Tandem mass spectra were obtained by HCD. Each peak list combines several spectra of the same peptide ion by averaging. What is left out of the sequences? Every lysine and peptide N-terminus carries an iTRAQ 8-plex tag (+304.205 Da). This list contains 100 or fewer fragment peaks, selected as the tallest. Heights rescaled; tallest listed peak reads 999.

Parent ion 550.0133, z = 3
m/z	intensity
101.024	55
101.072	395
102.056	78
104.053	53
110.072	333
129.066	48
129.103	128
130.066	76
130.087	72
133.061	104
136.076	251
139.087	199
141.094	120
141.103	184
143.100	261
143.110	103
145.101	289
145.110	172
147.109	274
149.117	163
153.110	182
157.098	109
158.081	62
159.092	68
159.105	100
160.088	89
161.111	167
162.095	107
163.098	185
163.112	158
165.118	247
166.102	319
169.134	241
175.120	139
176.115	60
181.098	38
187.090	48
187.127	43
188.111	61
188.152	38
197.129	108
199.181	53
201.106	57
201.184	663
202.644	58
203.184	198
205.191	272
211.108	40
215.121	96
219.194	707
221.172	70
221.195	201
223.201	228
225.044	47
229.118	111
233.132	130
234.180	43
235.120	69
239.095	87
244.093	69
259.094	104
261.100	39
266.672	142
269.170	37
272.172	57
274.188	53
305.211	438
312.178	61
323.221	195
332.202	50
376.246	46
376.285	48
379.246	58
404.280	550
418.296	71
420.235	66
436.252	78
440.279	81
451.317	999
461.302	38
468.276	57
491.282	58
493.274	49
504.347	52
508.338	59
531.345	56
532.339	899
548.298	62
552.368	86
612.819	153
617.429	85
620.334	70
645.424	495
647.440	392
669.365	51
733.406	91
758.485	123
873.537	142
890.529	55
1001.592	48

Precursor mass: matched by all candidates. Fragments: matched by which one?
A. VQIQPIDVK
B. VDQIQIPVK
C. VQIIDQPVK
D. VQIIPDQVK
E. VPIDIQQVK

VQIIDQPVK, choice C. In terms of matched b and y ions, the counts are 4 for A, 4 for B, 8 for C, 6 for D and 2 for E.

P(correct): 0.99
Peaks accounted for: 451.317 y1, 532.339 b2, 404.280 b1, 645.424 b3, 305.211 whole tag, 101.072 imm(Q), 647.440 y3, 873.537 b5, 617.429 a3, 890.529 y5, 504.347 a2, 376.285 a1, 1001.592 b6